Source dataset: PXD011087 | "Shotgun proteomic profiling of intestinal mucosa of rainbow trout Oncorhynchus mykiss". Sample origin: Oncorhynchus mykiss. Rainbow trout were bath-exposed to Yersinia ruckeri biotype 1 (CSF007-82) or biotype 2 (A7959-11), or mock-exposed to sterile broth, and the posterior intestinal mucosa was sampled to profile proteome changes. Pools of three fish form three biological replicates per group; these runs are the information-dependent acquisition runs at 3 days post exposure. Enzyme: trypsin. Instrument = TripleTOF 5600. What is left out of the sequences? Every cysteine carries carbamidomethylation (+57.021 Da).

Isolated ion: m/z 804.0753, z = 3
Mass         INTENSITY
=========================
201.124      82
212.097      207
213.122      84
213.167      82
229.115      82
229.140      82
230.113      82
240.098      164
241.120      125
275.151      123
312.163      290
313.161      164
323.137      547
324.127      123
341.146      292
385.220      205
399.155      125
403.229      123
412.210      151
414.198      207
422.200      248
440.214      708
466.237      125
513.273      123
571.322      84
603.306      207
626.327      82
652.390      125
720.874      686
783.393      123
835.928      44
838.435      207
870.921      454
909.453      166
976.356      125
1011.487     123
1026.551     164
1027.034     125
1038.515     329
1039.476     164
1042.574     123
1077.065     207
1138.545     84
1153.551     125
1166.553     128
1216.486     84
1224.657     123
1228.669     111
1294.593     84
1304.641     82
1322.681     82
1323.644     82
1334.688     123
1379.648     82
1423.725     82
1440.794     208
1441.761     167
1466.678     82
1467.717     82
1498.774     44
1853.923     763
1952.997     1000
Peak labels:
403.23 → y3 +QQK
603.31 → y5 +AE
1228.67 → y11
720.87 → y13^2 +PD
870.92 → y16^2 +AND
1853.92 → y17 +L
1953.00 → y18 +V
1026.55 → y19^2 +V
1077.07 → y20^2 +T
385.22 → y3-H2O
1423.73 → y13-NH3
240.10 → b3-H2O
341.15 → b4-H2O
440.21 → b5-H2O
838.44 → b9-NH3
230.11 → a3
201.12 → int. TV
414.20 → int. LAND
Interpretation: EGATVVLANDPDADRLAVAEQQK (prob. 90%)
Chemical formula: C101H168N30O38
Calculated mass: 2409.2136 Da
Precursor mass error: -3.9 ppm
Matched intensity: 49%
Backbone bonds with an ion: 9 of 22
Precursor neutral mass: 2409.204 Da
Stretches of unproven order: E1-A3, A8-D10, P11-D12, A13-V18, A19-E20, Q21-K23